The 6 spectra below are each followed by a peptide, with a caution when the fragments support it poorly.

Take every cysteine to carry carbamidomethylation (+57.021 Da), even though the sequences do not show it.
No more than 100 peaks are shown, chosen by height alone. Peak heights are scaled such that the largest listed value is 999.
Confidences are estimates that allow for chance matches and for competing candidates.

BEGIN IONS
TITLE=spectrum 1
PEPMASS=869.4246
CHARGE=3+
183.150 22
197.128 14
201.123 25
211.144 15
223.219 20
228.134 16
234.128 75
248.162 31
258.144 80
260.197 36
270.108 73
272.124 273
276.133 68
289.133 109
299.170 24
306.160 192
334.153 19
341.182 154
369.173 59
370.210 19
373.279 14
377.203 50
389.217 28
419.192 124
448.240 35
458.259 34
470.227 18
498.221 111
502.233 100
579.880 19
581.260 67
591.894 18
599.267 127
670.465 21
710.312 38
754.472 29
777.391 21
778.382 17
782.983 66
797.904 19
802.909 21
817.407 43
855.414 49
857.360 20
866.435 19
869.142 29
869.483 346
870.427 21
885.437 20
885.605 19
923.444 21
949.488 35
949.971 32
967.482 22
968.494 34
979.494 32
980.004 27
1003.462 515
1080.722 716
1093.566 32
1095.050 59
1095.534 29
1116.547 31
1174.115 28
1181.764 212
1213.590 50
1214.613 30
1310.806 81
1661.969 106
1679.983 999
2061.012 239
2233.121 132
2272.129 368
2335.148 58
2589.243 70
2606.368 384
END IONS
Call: unidentified

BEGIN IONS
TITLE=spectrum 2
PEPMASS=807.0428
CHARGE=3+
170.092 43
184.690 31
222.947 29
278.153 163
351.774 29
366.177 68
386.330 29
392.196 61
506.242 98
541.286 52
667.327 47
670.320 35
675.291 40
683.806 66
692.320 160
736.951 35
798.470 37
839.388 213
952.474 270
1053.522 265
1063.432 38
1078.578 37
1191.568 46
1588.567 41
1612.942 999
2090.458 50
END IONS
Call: unidentified

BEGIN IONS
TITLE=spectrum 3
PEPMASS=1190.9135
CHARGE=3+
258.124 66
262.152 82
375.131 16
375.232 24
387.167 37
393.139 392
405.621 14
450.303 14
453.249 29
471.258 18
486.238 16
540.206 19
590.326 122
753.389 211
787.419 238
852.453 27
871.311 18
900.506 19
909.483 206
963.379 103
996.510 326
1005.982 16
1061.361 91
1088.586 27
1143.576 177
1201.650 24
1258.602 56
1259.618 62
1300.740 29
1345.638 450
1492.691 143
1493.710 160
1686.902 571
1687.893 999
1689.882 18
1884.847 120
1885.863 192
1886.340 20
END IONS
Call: unknown

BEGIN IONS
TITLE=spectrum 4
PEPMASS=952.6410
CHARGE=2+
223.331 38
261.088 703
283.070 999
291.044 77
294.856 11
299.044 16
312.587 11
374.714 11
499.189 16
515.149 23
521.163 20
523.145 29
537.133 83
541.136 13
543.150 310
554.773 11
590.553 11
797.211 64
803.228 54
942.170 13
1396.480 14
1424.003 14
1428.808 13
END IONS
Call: unassigned

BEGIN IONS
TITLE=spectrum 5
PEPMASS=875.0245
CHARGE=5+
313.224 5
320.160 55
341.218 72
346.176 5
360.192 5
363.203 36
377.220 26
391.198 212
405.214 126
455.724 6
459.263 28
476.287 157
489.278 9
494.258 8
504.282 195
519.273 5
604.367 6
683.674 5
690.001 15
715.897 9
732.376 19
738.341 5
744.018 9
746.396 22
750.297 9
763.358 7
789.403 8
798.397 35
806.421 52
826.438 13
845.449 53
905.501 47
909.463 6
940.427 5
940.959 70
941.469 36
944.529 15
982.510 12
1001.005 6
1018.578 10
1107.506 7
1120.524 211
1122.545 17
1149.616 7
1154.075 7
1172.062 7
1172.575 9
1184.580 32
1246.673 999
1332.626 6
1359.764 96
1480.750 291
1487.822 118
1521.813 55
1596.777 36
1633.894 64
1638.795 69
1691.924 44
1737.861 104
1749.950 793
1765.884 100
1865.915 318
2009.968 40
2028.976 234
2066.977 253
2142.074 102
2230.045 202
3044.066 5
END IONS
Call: IEYDQTVRDPHGNIVQYLYGEDGIDPAKSDHGEAVNISR
Reliability: strong, 90%
Precursor error: +0.5 ppm
Backbone bonds with an ion: 17 of 38
Order taken from the database: I1-D9, P10-N13, G23-I24, P26-K28, S29-D30, G32-V35, N36-R39
Assignments: 341.218 [int. IVQ], 391.198 [int. VQY], 405.214 [int. QYL], 489.278 [y4], 494.258 [y14+++], 504.282 [int. IVQY], 732.376 [y14-NH3++], 744.018 [y21+++], 763.358 [b13++], 798.397 [y15++], 845.449 [y8], 940.959 [y18++], 941.469 [y18++ isotope], 982.510 [y9], 1120.524 [b9], 1172.062 [y22++], 1184.580 [y11], 1480.750 [y14], 1638.795 [b14], 1737.861 [b15], 1765.884 [y17], 1865.915 [b16], 2009.968 [y19], 2028.976 [b17], 2066.977 [y20], 2142.074 [b18], 2230.045 [y21]

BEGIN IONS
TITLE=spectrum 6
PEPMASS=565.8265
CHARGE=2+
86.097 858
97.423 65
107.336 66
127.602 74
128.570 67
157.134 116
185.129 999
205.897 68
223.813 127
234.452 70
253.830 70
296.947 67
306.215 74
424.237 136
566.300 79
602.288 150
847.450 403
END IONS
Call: IAVPDFELVK
Reliability: weak, 55%
Assignments: 86.097 [imm L/I], 157.134 [a2], 185.129 [b2], 424.237 [y7++], 847.450 [y7]

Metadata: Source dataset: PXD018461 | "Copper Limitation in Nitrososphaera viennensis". Material from Nitrososphaera viennensis EN76 was analysed. For digestion, trypsin was used. Analysis was carried out on Q Exactive Plus. Fragment peaks have been charge-reduced to 1+ wherever their charge could be determined.